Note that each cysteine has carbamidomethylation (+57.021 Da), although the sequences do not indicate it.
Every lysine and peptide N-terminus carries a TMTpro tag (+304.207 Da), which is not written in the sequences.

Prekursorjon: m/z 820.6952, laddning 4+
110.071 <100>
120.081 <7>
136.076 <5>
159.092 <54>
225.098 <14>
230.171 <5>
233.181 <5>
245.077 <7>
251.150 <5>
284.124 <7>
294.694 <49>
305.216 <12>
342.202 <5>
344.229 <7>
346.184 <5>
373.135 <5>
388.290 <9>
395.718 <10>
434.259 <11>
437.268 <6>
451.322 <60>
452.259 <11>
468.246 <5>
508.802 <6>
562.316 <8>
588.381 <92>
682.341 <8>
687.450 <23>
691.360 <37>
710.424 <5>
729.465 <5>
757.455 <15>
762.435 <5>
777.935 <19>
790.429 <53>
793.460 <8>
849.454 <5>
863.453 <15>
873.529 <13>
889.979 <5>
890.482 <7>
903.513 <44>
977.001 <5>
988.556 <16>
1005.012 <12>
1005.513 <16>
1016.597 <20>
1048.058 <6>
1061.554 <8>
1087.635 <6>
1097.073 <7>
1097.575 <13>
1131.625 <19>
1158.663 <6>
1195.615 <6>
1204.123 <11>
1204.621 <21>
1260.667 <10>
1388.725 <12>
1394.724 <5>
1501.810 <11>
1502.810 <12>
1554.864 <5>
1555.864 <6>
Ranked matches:
#1 EQEVLIDEQLHSPEGLAVDWVHK - high, 99%
Modifications: only the fixed ones; Molecular formula: C135[13C]14H233N33[15N]4O45; Calculated mass: 3278.7432 Da; Share of listed intensity explained: 87%; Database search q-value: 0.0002
Peak identities:
immonium H	110.07
immonium W	159.09
HS internal	225.10
DE internal	245.08
LH internal	251.15
PEG internal	284.12
y2(2+)	294.69
whole tag	305.22
EVL internal	342.20
y3(2+)	344.23
DEQ internal	373.14
b1	434.26
y4(2+)	437.27
y1	451.32
PEGLA internal	468.25
b2	562.32
y2	588.38
y3	687.45
b3	691.36
a4	762.44
y11(2+)	777.94
b4	790.43
b12(2+)	863.45
y4	873.53
y13(2+)	889.98
y13(2+) 13C	890.48
b5	903.51
y5	988.56
b15(2+)	1005.01
b15(2+) 13C	1005.51
b6	1016.60
b16(2+)	1061.55
b17(2+)	1097.07
b17(2+) 13C	1097.58
b7	1131.63
y7	1158.66
b19-NH3(2+)	1195.62
b19(2+)	1204.12
b19(2+) 13C	1204.62
b8	1260.67
b9	1388.73
b10	1501.81
b10 13C	1502.81
y11	1554.86
y11 13C	1555.86

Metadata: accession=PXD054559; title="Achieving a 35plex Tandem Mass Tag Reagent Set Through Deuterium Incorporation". This one is from Homo sapiens. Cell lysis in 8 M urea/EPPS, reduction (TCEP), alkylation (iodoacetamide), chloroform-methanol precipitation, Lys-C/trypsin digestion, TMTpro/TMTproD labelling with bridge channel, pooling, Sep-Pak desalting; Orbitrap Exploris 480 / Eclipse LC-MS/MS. The sample: material: cells. Peptides were produced with trypsin as the protease. Fragmentation method: HCD.